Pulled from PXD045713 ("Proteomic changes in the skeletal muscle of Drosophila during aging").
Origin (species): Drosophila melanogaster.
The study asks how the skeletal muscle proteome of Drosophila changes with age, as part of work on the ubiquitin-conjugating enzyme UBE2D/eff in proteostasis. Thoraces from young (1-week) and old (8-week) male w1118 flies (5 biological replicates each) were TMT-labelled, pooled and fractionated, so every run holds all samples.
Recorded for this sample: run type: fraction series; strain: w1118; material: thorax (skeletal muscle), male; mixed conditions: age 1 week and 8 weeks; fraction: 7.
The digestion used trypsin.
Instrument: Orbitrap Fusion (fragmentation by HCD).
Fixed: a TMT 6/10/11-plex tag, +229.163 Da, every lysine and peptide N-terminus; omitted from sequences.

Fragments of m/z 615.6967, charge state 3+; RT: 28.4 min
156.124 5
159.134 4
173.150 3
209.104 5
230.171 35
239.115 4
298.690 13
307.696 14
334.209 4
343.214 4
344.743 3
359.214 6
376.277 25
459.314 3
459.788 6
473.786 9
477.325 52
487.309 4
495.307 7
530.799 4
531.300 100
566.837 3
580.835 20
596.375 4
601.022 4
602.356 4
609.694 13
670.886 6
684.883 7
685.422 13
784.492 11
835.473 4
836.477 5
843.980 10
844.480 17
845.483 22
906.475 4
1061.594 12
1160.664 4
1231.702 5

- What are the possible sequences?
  {"EKTEDVAHTK": "99%"}

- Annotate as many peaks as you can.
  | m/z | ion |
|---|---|
| 209.104 | internal AH |
| 230.171 | intact tag |
| 239.115 | internal HT |
| 298.690 | y3-H2O++ |
| 307.696 | y3++ |
| 334.209 | y4-H2O++ |
| 343.214 | y4++ |
| 359.214 | b1 |
| 376.277 | y1 |
| 459.314 | y2-H2O |
| 473.786 | b4++ |
| 477.325 | y2 |
| 531.300 | b5++ |
| 580.835 | b6++ |
| 596.375 | y3-H2O |
| 609.694 | p-H2O+++ |
| 684.883 | b8++ |
| 685.422 | y4 |
| 784.492 | y5 |
| 1061.594 | b5 |
| 1160.664 | b6 |
| 1231.702 | b7 |